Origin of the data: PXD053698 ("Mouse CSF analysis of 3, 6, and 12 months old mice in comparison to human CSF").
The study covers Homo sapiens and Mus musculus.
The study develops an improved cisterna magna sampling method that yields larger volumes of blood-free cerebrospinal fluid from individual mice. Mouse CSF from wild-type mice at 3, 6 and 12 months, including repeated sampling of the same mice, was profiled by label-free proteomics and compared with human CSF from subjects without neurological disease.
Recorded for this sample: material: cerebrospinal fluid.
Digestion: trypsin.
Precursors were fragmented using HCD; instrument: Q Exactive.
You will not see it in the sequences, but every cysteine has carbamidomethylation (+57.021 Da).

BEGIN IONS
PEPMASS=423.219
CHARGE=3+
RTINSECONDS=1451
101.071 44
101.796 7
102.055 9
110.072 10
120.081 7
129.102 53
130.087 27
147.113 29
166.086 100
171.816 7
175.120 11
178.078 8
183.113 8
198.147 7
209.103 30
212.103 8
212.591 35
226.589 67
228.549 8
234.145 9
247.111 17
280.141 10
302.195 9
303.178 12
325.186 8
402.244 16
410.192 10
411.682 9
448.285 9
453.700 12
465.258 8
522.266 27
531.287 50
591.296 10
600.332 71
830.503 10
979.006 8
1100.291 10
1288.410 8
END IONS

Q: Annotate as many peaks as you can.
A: 175.120 is y1 | 303.178 is y2 | 402.244 is y3 | 531.287 is y4 | 209.103 is b2 | 280.141 is b3 | 522.266 is b5 | 591.296 is b6-H2O | 101.071 is Q immonium | 102.055 is E immonium | 110.072 is H immonium

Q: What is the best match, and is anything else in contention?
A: AHAELSQEVQR
Reliability: 0.99